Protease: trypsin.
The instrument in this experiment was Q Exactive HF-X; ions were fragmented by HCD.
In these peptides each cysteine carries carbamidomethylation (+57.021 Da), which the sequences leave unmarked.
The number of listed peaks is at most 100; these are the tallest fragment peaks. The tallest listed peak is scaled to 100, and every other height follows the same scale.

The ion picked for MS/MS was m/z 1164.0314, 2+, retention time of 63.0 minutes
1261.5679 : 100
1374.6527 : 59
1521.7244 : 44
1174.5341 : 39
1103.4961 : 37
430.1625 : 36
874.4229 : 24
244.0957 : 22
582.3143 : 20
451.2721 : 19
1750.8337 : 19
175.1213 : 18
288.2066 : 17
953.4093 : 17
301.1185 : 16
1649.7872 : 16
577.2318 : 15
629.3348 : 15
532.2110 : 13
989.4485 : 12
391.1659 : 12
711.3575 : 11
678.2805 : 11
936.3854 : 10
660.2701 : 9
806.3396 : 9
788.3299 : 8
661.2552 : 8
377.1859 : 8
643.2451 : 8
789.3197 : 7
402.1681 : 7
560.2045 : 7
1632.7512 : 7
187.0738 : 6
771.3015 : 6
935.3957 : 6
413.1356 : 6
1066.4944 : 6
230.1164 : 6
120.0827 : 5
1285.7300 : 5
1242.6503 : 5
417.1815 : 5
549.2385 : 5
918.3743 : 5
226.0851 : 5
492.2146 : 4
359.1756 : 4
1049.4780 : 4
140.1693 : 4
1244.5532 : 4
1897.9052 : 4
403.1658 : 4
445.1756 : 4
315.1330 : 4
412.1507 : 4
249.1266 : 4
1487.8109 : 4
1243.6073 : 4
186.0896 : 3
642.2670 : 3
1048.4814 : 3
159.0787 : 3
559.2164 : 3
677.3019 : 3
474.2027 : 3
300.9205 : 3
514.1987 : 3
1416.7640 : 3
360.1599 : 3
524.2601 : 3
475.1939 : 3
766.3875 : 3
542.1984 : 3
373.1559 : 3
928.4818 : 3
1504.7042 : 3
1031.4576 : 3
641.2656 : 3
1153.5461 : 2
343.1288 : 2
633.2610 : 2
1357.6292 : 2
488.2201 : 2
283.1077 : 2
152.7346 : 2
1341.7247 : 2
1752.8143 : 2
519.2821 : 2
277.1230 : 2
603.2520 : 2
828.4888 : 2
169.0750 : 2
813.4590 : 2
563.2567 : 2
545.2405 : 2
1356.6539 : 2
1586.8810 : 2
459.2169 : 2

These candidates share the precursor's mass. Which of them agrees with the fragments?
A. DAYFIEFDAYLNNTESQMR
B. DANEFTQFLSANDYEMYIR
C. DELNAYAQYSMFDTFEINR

It is B, DANEFTQFLSANDYEMYIR.

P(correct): 99%
Labelled peaks: 1261.5679 [y(10)], 1374.6527 [y(11)], 1521.7244 [y(12)], 1174.5341 [y(9)], 1103.4961 [y(8)], 430.1625 [b(4)], 874.4229 [y(6)], 244.0957 [NE internal], 582.3143 [y(4)], 451.2721 [y(3)], 1750.8337 [y(14)], 175.1213 [y(1)], 288.2066 [y(2)], 953.4093 [b(8)], 301.1185 [b(3)], 1649.7872 [y(13)], 577.2318 [b(5)], 989.4485 [y(7)], 391.1659 [NEF internal], 711.3575 [y(5)], 678.2805 [b(6)], 936.3854 [b(8)-NH3], 660.2701 [b(6)-H2O], 806.3396 [b(7)], 788.3299 [b(7)-H2O], 661.2552 [b(6)-NH3], 377.1859 [FTQ internal], 789.3197 [b(7)-NH3], 402.1681 [a(4)], 560.2045 [b(5)-NH3], 1632.7512 [y(13)-NH3], 187.0738 [b(2)], 935.3957 [b(8)-H2O], 413.1356 [b(4)-NH3], 1066.4944 [b(9)], 230.1164 [TQ internal], 120.0827 [F immonium], 549.2385 [a(5)], 226.0851 [NE-H2O internal], 492.2146 [NEFT internal], 359.1756 [FTQ-H2O internal], 1049.4780 [b(9)-NH3], 1897.9052 [y(15)], 315.1330 [ANE internal], 412.1507 [b(4)-H2O], 249.1266 [FT internal], 186.0896 [AN internal], 1048.4814 [b(9)-H2O], 159.0787 [a(2)], 559.2164 [b(5)-H2O], 524.2601 [FTQF internal], 373.1559 [NEF-H2O internal], 1504.7042 [y(12)-NH3], 1357.6292 [y(11)-NH3], 283.1077 [b(3)-H2O], 277.1230 [EF internal], 1356.6539 [y(11)-H2O]